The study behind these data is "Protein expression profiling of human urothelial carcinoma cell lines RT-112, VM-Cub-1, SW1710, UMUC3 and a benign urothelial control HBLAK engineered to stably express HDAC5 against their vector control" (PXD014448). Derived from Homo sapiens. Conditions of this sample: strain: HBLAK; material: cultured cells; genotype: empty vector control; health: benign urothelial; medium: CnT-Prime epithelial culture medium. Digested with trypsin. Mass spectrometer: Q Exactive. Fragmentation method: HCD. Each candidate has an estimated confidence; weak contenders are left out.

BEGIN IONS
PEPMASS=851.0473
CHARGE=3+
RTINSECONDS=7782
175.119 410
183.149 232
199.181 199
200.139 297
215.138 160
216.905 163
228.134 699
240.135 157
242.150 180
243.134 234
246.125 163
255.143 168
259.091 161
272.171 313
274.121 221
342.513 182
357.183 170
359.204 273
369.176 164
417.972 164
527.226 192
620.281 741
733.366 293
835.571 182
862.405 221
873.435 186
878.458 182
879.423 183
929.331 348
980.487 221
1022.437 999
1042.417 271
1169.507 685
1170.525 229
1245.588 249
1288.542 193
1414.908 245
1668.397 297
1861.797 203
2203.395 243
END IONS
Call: C[+57.0215]PSC[+57.0215]FYNLLNLFC[+57.0215]ELTC[+57.0215]SPR
Confidence in the match: confident, 99%
PTMs: carbamidomethylation on C1, carbamidomethylation on C4, carbamidomethylation on C13 and carbamidomethylation on C17
Precursor mass error: +1.4 ppm
Bond coverage: 10 of 19
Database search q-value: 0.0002
From protein: NPC intracellular cholesterol transporter 1 (NPC1, O15118)
Protein positions: 97-116
Protein's organism: Homo sapiens
Measured neutral mass: 2550.120 Da
Stretches of unproven order: C1-N7, L9-L11, T16-C17
Fragment assignments: 175.12 -> y1+ | 200.14 -> int(NL-CO) | 215.14 -> int(LT) | 228.13 -> int(NL) | 243.13 -> int(EL) | 255.14 -> y2-NH3+ | 272.17 -> y2+ | 359.20 -> y3+ | 620.28 -> y5+ | 733.37 -> y6+ | 862.41 -> y7+ | 929.33 -> b7+ | 1022.44 -> y8+ | 1042.42 -> b8+ | 1169.51 -> y9+